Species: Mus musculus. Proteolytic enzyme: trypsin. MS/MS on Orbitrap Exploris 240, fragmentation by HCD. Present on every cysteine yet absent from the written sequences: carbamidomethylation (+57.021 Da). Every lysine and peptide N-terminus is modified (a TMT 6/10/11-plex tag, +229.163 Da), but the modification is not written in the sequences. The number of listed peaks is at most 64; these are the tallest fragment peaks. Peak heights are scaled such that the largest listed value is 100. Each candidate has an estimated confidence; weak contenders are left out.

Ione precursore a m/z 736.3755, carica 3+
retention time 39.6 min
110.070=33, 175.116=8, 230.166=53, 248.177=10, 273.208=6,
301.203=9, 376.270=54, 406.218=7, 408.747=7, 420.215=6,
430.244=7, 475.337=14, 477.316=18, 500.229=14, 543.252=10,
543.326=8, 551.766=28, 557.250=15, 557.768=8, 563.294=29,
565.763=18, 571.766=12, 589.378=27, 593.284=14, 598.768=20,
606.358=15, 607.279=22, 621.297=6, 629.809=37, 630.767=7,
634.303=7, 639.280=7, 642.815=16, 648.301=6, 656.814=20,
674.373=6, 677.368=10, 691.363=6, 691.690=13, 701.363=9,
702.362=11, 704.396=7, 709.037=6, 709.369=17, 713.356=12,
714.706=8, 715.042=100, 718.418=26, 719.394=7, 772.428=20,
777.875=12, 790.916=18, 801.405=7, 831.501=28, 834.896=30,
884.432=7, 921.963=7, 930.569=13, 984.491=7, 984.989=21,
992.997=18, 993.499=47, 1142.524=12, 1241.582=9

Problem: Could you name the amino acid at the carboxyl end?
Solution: K, that is, lysine.

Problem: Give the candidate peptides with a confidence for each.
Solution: AFDRHCNM(ox)VLENVK, high

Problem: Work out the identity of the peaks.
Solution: y1 at 376.270, y2 at 475.337, y3 at 589.378, y4 at 718.418, y5 at 831.501, y6 at 930.569, b1 at 301.203, b3 at 563.294, b4 at 719.394, b7^2 at 565.763, b8^2 at 639.280, b4-NH3 at 702.362, b5-NH3^2 at 420.215, b6-NH3^2 at 500.229, b7-NH3^2 at 557.250, b8-NH3^2 at 630.767, a1 at 273.208, prec-CH4SO^3 at 715.042, imm(H) at 110.070, whole tag at 230.166

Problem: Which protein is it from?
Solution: Small nuclear ribonucleoprotein Sm D2 (Snrpd2, P62317), residues 58 to 71.

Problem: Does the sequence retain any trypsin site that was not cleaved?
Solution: Uncut after R4; total 1.